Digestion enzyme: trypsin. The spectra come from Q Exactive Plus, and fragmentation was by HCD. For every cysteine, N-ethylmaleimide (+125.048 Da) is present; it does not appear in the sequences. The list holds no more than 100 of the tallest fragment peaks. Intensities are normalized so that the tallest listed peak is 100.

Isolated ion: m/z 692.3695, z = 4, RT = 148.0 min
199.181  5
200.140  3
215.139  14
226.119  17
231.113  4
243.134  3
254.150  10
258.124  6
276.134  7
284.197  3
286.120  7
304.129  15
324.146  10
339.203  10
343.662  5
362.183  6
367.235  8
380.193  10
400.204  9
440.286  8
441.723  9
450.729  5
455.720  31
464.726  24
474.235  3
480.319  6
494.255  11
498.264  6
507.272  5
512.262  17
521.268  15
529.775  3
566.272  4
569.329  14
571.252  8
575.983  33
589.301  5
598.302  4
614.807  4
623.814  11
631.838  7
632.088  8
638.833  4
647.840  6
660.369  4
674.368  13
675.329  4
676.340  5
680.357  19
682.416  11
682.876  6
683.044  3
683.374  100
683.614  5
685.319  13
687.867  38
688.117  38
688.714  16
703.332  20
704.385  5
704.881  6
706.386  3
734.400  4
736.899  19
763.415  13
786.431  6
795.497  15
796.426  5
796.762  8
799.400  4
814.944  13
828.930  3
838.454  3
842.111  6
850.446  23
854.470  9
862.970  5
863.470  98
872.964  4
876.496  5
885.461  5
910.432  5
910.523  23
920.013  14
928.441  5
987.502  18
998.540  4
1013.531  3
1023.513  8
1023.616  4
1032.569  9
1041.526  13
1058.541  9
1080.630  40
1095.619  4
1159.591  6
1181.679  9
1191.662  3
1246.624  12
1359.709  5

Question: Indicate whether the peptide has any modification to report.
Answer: Yes, modified as follows: a heavy SILAC label on R24.

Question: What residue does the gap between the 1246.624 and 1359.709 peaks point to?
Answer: Observed difference: 113.085. Matching residue: leucine or isoleucine (L/I). Residue mass: 113.084.

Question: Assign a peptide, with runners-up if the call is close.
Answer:
  ELHWHPQLPGVLLSTAHSGFNIFR(+10) (secure)

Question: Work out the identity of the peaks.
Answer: 215.14 [a2] | 226.12 [internal PQ] | 243.13 [b2] | 254.15 [internal PGV] | 324.15 [internal HW] | 339.20 [internal PQL] | 362.18 [b3-H2O] | 367.24 [internal LPGV] | 380.19 [b3] | 455.72 [b7-H2O++] | 464.73 [b7++] | 480.32 [internal PGVLL] | 494.26 [y8++] | 512.26 [b8-H2O++] | 521.27 [b8++] | 529.78 [y9++] | 566.27 [b4] | 575.98 [y16+++] | 589.30 [b10-H2O++] | 598.30 [b10++] | 614.81 [y11-H2O++] | 623.81 [y11++] | 631.84 [y22++++] | 632.09 [y22++++ M+1] | 638.83 [b11-H2O++] | 647.84 [b11++] | 680.36 [y12++] | 685.32 [b5-H2O] | 687.87 [precursor-H2O++++] | 688.12 [precursor-NH3++++] | 688.71 [y19+++] | 703.33 [b5] | 704.39 [b12++] | 704.88 [b12++ M+1] | 706.39 [y5] | 734.40 [y20+++] | 736.90 [y13++] | 763.42 [y6] | 786.43 [y14++] | 796.43 [y21+++] | 796.76 [y21+++ M+1] | 814.94 [y15++] | 842.11 [y22+++] | 850.45 [y7] | 854.47 [y16-H2O++] | 863.47 [y16++] | 910.43 [b7-H2O] | 920.01 [y17++] | 928.44 [b7] | 987.50 [y8] | 1013.53 [a8] | 1023.51 [b8-H2O] | 1032.57 [y19++] | 1041.53 [b8] | 1058.54 [y9] | 1159.59 [y10] | 1246.62 [y11] | 1359.71 [y12]